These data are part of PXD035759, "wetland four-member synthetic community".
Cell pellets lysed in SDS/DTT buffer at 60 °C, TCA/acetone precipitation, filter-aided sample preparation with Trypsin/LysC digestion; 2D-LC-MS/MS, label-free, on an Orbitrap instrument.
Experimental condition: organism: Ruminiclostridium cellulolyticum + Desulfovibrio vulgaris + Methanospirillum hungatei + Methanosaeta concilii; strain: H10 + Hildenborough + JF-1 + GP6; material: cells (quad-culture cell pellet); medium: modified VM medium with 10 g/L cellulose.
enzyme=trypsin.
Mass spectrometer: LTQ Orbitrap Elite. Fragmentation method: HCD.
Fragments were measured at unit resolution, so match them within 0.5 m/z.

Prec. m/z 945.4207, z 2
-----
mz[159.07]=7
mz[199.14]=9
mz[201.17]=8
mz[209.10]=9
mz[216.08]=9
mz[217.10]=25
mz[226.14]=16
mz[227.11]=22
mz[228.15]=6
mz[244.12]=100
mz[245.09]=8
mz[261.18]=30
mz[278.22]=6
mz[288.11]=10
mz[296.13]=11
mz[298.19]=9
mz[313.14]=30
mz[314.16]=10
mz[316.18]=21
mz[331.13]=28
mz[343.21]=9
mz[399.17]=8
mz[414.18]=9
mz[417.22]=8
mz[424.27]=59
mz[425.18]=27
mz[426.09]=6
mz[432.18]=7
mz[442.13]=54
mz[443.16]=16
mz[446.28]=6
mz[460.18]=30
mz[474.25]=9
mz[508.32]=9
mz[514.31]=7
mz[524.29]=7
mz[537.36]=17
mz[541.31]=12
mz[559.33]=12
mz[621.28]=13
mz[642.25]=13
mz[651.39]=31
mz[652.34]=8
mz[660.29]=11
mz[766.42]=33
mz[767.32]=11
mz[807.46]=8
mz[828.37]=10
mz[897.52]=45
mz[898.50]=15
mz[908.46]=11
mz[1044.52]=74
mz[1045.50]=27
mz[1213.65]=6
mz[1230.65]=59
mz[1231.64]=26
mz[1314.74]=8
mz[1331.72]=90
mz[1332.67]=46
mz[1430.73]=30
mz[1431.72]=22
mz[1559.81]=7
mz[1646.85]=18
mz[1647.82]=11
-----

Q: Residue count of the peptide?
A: Residue count: 15.

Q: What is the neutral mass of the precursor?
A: Mass (neutral) 1888.827 Da, computed as (m/z − 1.00728) × 2.

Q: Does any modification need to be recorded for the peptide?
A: Nope.

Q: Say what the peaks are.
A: 244.12 b2, 1331.72 y10, 1044.52 y8, 424.27 y3, 1230.65 y9, 442.13 b4-H2O, 1332.67 y10 13C, 897.52 y7, 766.42 y6, 651.39 y5, 460.18 b4, 261.18 y2, 313.14 b3-H2O, 1430.73 y11, 331.13 b3, 1045.50 y8 13C, 1231.64 y9 13C, 227.11 b2-NH3, 1431.72 y11 13C, 1646.85 y13, 537.36 y4, 226.14 b2-H2O, 898.50 y7 13C, 642.25 b6-H2O, 541.31 b5-H2O, 559.33 b5, 1647.82 y13 13C, 767.32 y6 13C, 660.29 b6, 828.37 b7-H2O, 216.08 a2, 652.34 y5 13C, 432.18 a4, 159.07 immonium W, 1559.81 y12, 1213.65 y9-NH3

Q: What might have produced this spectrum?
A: DQSEVTWFMDNIYNK (confidence 0.99)